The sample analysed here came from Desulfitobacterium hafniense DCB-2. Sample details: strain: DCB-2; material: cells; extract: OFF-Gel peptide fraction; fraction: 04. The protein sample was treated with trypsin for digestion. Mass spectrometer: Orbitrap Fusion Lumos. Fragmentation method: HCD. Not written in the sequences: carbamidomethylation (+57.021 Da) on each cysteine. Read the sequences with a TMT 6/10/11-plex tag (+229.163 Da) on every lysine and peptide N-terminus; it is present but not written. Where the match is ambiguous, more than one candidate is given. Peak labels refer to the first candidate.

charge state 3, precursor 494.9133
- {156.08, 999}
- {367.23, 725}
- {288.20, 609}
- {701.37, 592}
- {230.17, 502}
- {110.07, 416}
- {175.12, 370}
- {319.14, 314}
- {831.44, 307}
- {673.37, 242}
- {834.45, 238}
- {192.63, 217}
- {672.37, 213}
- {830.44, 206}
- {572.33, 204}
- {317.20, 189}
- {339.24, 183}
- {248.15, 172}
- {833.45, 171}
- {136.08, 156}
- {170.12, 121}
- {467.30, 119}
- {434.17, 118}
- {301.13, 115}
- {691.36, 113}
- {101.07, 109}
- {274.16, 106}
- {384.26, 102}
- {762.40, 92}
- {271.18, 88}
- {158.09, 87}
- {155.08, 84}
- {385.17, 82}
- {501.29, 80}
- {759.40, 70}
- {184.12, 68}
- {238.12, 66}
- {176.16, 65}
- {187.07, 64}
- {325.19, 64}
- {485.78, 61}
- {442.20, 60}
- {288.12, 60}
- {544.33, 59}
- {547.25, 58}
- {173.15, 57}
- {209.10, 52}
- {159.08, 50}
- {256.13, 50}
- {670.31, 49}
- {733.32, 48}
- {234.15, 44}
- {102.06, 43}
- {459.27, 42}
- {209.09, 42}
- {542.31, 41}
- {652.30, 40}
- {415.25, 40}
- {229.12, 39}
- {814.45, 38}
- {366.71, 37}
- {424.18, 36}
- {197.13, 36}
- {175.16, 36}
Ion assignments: 156.08: y1 +H, 319.14: y2 +Y, 434.17: y3 +D, 547.25: y4 +I, 733.32: y6 +GE, 367.23: b1 +H, 184.12: b1++, 248.15: b2++ +Q, 325.19: b4++ +PG, 301.13: y2-H2O, 366.71: b5-H2O++, 339.24: a1, 467.30: a2, 238.12: PGT-H2O internal, 256.13: PGT internal, 288.12: TGE internal, 442.20: PGTGE internal, 101.07: Imm-Q, 102.06: Imm-E, 110.07: Imm-H, 136.08: Imm-Y, 230.17: intact tag
What it could be: {"HQPGTGEIDYH": "near certain"}
Modifications: only the fixed ones
Calculated monoisotopic mass: 1481.7102 Da
Mass error: +5.3 ppm
Bonds covered: 8 of 10
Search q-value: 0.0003
Organism: Desulfitobacterium hafniense
Observed mass: 1481.718 Da
Order taken from the database: P3-G4, G6-E7